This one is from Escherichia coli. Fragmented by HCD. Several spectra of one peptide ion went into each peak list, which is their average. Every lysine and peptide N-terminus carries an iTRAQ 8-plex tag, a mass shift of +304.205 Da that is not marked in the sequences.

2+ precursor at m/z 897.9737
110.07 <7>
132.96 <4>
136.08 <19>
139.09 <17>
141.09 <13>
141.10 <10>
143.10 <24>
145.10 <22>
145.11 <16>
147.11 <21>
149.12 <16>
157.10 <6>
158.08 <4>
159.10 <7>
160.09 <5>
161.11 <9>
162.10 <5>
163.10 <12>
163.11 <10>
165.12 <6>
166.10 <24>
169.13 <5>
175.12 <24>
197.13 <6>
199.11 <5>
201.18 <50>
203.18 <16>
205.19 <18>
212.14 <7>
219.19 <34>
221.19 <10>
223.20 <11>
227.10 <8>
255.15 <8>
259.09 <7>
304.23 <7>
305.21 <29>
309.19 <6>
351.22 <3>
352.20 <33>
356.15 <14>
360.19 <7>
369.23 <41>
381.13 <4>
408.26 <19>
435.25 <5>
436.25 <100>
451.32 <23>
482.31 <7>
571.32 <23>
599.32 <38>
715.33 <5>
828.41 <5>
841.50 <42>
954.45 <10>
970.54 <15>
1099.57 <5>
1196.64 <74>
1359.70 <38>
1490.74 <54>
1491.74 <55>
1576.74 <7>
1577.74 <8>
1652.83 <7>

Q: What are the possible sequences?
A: {"MYPEEPVYLPPR": "confident, 99%"}

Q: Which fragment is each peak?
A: 136.08 [imm. Y]; 169.13 [PV-CO internal]; 175.12 [y1]; 197.13 [PV internal]; 199.11 [PE-CO internal]; 227.10 [PE internal]; 255.15 [y2-NH3]; 259.09 [EE internal]; 305.21 [intact tag]; 351.22 [y3-H2O]; 352.20 [y3-NH3]; 356.15 [PEE internal]; 360.19 [PVY internal]; 369.23 [y3]; 408.26 [a1]; 436.25 [b1]; 482.31 [y4]; 571.32 [a2]; 599.32 [b2]; 715.33 [PEEPVY internal]; 841.50 [y7]; 954.45 [b5]; 970.54 [y8]; 1099.57 [y9]; 1196.64 [y10]; 1359.70 [y11]

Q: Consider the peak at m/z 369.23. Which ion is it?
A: m/z 369.23 is labelled y3, which refers to the last 3 residues (PPR), charge 1+.